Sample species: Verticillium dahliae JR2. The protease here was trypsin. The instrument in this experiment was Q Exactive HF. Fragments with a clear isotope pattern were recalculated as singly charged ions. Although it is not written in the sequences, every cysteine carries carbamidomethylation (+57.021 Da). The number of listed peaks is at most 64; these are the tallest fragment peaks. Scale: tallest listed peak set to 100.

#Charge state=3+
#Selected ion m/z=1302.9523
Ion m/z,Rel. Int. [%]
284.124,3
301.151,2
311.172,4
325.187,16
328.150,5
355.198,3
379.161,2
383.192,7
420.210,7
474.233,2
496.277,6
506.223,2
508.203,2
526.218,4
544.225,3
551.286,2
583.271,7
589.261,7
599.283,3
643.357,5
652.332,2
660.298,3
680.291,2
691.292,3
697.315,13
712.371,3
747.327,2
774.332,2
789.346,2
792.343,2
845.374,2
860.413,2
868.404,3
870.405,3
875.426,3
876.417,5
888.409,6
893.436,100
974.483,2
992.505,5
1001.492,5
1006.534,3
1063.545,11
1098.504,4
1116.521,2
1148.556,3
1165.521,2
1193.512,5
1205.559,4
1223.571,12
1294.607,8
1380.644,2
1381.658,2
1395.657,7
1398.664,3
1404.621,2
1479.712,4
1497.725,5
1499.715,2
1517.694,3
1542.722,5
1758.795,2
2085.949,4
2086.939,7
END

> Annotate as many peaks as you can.
420.210: y4, 583.271: y5 +Y, 697.315: y6 +N, 893.436: y8 +PV, 1063.545: y10 +GI, 1223.571: y11 +C, 1294.607: y12 +A, 1395.657: y13 +T, 1542.722: y14 +F, 1758.795: y16 +SE, 2085.949: y19 +PET, 1205.559: y22^2 +PVQ, 506.223: b5, 789.346: b8 +PEG, 888.409: b9 +V, 1001.492: b10 +I, 1148.556: b11 +F, 1398.664: b13 +SY, 1497.725: b14 +V, 680.291: y6-NH3, 875.426: y8-H2O, 876.417: y8-NH3, 1098.504: y20-H2O^2, 870.405: b9-H2O, 1380.644: b13-H2O, 1479.712: b14-H2O, 860.413: a9, 284.124: int PEG, 311.172: int PVN, 325.187: int PVQ, 328.150: int PET, 383.192: int PEGV, 474.233: int PVNY, 496.277: int PEGVI, 544.225: int PETSE, 551.286: int PVQPE, 589.261: int PVNYD, 652.332: int PVQPET, 660.298: int PVNYDA, 691.292: int PETSEF, 1381.658: b13-H2O iso1, 2086.939: y19 iso1

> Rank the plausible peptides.
VGDSFPEGVIFSYVPVQPETSEFTACGIPVNYDASK - confident, 99%

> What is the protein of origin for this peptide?
Thioredoxin peroxidase (BJF96_g8783, A0A2J8E1W9), residues 5 to 40.

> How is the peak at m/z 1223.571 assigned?
The signal at m/z 1223.571 is annotated y11: the last 11 residues (CGIPVNYDASK), charge 1+.

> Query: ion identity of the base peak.
m/z 893.436 represents y8, namely the last 8 residues (PVNYDASK), charge 1+.